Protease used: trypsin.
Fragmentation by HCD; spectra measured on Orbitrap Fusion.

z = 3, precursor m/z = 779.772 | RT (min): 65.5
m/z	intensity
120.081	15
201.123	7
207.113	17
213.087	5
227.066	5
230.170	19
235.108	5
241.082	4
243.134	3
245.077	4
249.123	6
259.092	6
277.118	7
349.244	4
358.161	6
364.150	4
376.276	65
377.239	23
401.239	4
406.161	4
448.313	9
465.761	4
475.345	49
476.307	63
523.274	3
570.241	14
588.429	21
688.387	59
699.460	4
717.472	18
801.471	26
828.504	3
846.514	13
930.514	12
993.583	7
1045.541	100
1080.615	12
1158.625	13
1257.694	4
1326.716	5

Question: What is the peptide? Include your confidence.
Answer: [+229.1629]-FVPDLEDIVSFEELVK[+229.1629]
Reliability: very strong, 99%

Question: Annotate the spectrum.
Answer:
Imm-F	120.081
internal SF-CO	207.113
internal PD	213.087
internal ED-H2O	227.066
cleaved tag	230.170
internal SF	235.108
internal EE-H2O	241.082
internal LE	243.134
internal ED	245.077
internal FE-CO	249.123
internal EE	259.092
internal FE	277.118
a1	349.244
internal DLE	358.161
internal SFE	364.150
y1	376.276
b1	377.239
internal FEE	406.161
a2	448.313
y2	475.345
b2	476.307
internal PDLED	570.241
y3	588.429
b4	688.387
y4-H2O	699.460
y4	717.472
b5	801.471
y5-H2O	828.504
y5	846.514
b6	930.514
y6	993.583
b7	1045.541
y7	1080.615
b8	1158.625
b9	1257.694
b10-H2O	1326.716

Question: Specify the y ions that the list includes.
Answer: y1, y2, y3, y4, y5, y6 and y7.

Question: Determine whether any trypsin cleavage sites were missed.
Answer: None.